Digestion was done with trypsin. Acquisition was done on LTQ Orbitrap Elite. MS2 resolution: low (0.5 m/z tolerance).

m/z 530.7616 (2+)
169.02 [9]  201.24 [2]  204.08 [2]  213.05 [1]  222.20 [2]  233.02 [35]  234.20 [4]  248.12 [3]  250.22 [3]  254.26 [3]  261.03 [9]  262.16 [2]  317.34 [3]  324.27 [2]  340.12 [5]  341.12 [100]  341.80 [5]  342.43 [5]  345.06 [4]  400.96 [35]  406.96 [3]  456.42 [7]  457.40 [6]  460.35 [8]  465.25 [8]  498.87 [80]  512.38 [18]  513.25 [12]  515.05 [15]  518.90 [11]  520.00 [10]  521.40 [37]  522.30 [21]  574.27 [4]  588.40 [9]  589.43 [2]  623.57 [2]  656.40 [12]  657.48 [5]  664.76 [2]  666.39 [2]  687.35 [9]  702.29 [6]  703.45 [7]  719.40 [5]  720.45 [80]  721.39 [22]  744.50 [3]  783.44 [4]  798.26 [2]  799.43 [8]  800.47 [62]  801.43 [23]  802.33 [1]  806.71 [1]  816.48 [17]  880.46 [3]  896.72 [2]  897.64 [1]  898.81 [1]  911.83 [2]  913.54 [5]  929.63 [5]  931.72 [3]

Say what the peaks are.
y2 = 341.12 | y4 = 588.40 | y6 = 800.47 | y6(2+) = 400.96 | y7 = 913.54 | b2 = 261.03 | b6 = 720.45 | b7 = 880.46 | y2-NH3 = 324.27 | y6-NH3 = 783.44 | a2 = 233.02 | p-H2O(2+) = 521.40 | y4 isotope = 589.43 | b6 isotope = 721.39 | y6 isotope = 801.43

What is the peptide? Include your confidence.
M(ox)LPDK(+4)DC(cam)R(+6) - 99%